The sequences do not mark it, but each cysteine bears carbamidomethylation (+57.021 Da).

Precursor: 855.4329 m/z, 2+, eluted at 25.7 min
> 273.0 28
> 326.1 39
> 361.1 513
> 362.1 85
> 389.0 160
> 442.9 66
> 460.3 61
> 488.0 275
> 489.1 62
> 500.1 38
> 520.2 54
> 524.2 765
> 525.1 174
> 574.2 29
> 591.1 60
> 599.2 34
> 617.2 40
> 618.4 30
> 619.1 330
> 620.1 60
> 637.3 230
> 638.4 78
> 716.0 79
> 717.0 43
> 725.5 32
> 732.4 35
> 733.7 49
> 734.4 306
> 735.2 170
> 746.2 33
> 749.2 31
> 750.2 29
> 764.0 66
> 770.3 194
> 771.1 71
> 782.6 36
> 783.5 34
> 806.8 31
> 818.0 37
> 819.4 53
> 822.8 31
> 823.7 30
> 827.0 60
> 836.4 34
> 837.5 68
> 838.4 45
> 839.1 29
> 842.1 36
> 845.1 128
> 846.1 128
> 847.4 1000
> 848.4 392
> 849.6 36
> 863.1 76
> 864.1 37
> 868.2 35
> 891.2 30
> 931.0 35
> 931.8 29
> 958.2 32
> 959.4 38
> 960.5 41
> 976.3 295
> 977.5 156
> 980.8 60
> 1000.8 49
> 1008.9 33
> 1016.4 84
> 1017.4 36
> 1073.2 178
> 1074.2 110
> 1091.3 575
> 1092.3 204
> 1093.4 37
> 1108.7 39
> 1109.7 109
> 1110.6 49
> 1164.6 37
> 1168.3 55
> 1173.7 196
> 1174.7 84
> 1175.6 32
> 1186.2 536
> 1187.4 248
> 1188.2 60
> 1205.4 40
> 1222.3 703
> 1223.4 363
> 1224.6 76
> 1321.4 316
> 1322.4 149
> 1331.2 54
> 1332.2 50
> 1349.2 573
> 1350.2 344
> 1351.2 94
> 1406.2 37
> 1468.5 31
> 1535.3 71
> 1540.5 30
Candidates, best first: {"AVAFVMDEPLLYGER": 0.99}
Elemental formula: C78H120N18O23S
Monoisotopic mass: 1708.8494 Da
Precursor error: +1.1 ppm
Bonds covered: 10 of 14
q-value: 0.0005
Neutral mass: 1708.851 Da
Residues whose order the peaks leave open: A1-V2, P9-L10, G13-R15
Matched peaks:
361.1 → y3
362.1 → y3 M+1
389.0 → b4
488.0 → b5
489.1 → b5 M+1
524.2 → y4
525.1 → y4 M+1
591.1 → a6
619.1 → b6
637.3 → y5
638.4 → y5 M+1
716.0 → b7-18
717.0 → b7-18 M+1
734.4 → b7 or y12(2+)
770.3 → y13(2+)
845.1 → b8-18
847.4 → y7
848.4 → y7 M+1
863.1 → b8
864.1 → b8 M+1
958.2 → y8-18
976.3 → y8
1073.2 → b10
1074.2 → b10 M+1
1091.3 → y9
1092.3 → y9 M+1
1168.3 → b11-18
1186.2 → b11
1187.4 → b11 M+1
1205.4 → y10-17
1222.3 → y10
1223.4 → y10 M+1
1321.4 → y11
1322.4 → y11 M+1
1468.5 → y12

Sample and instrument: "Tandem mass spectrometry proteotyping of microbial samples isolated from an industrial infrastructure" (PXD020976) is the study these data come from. Digest: trypsin. Instrument: LTQ Orbitrap. MS2 resolution: low (0.5 m/z tolerance).